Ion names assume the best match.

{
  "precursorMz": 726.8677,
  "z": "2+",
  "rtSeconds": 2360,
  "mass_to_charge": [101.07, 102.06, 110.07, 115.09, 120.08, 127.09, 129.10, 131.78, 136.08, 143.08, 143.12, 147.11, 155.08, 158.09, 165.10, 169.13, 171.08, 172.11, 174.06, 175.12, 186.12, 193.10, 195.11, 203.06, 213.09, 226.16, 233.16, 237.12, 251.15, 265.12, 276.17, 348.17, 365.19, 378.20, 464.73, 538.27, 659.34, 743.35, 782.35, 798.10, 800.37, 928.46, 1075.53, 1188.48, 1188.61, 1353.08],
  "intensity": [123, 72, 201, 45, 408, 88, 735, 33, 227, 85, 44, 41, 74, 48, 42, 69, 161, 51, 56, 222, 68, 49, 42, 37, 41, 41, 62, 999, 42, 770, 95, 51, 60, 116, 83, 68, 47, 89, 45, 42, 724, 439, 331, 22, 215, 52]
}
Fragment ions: 101.07 (Imm-Q), 120.08 (Imm-F), 136.08 (Imm-Y), 158.09 (y1-NH3), 175.12 (y1), 186.12 (internal KG), 237.12 (a2), 265.12 (b2), 276.17 (internal FK), 348.17 (y2-NH3), 365.19 (y2), 378.20 (b3), 464.73 (y7(2+)), 538.27 (y8(2+)), 743.35 (y5), 782.35 (y6-H2O), 800.37 (y6), 928.46 (y7), 1075.53 (y8), 1188.61 (y9)
Peptide call: TYLFKGSQYW[Trp->Kynurenin]R
Match confidence: 0.90
Also possible: none
Modifications: oxidation to kynurenine on W10; Molecular formula: C69H97N17O18; Calculated monoisotopic mass: 1451.7197 Da; Error: +0.8 ppm; Protein: Aa1018 (Vtn, Q7TQ11); Location: 226-236; Order not shown by the fragments: T1-Y2, S7-Y9

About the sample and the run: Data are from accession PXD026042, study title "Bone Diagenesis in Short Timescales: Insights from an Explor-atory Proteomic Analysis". Taxonomy: Rattus rattus. Recorded for this sample: material: limb bone; extract: acid-insoluble guanidine hydrochloride extract. The peptides result from digestion with trypsin. Acquired on Q Exactive HF.